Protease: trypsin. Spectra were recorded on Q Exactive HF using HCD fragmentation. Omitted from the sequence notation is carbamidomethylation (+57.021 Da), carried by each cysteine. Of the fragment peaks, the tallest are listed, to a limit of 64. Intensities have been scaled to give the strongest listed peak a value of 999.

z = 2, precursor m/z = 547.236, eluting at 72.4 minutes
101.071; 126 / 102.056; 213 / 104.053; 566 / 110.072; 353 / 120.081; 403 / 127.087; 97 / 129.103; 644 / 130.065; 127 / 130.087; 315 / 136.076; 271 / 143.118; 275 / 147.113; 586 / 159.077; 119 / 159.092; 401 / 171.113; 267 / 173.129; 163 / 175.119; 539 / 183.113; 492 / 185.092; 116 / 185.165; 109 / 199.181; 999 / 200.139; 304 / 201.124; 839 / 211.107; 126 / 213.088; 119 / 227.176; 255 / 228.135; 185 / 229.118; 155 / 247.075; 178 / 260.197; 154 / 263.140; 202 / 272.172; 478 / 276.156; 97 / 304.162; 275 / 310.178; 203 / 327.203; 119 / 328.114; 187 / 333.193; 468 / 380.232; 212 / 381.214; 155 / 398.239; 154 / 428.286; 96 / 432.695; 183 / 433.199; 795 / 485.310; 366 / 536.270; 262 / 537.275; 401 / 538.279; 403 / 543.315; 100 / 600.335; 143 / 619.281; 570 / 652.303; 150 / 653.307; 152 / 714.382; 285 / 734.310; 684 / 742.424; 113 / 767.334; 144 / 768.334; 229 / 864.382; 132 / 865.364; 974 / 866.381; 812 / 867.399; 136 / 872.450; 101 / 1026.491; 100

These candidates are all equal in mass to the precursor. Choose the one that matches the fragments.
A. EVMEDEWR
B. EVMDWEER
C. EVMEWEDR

Choice B, EVMDWEER. Matched b and y ions by option: 4 for A, 7 for B and 4 for C.

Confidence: near certain, 99%
Fragment ions: [(102.056, "a1"), (104.053, "M immonium"), (159.092, "W immonium"), (175.119, "y1"), (201.124, "a2"), (211.107, "b2-H2O"), (229.118, "b2"), (304.162, "y2"), (433.199, "y3"), (619.281, "y4"), (734.310, "y5"), (865.364, "y6")]
Probable second peptide in the scan: QVVAVTGDGTNDGPALK [z=3] - y1 147.113, b2 228.135, y2 260.197, b3 327.203, b4 398.239, y4 428.286, y5 485.310, y6 600.335, y7 714.382, y9 872.450